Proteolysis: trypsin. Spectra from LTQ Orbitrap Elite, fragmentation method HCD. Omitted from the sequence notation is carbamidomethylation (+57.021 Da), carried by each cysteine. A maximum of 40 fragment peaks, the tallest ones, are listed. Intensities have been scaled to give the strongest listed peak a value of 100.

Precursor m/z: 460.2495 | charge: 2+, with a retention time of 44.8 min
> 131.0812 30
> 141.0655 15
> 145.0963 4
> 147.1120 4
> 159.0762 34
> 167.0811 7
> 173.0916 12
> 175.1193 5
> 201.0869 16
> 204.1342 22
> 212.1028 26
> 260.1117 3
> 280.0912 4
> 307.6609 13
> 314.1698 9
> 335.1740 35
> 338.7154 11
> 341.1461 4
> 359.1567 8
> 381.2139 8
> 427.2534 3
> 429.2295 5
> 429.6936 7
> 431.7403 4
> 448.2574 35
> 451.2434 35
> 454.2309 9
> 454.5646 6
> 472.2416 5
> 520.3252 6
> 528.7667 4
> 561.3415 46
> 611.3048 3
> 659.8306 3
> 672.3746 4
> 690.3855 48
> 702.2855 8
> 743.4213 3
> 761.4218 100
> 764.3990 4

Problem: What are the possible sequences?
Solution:
1. GTAELIMGK, probability 0.99

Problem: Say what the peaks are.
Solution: 147.1120 is y1 +K, 204.1342 is y2 +G, 335.1740 is y3 +M, 448.2574 is y4 +I, 561.3415 is y5 +L, 690.3855 is y6 +E, 761.4218 is y7 +A, 381.2139 is y7^2, 431.7403 is y8^2 +T, 159.0762 is b2 +GT, 359.1567 is b4 +AE, 472.2416 is b5 +L, 672.3746 is y6-H2O, 141.0655 is b2-H2O, 212.1028 is b3-H2O, 341.1461 is b4-H2O, 454.2309 is b5-H2O, 131.0812 is a2, 451.2434 is prec-H2O^2, 145.0963 is internal TA-CO, 173.0916 is internal TA, 201.0869 is internal AE, 314.1698 is internal AEL, 427.2534 is internal AELI

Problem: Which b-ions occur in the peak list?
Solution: b2, b4 and b5.

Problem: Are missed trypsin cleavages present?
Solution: No, none.

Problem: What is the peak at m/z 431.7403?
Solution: mz=431.7403; ion=y8^2; description=the last 8 residues (TAELIMGK), charge 2+

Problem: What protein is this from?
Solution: Large ribosomal subunit protein uL10 (rpp0, O74864), residues 47 to 55.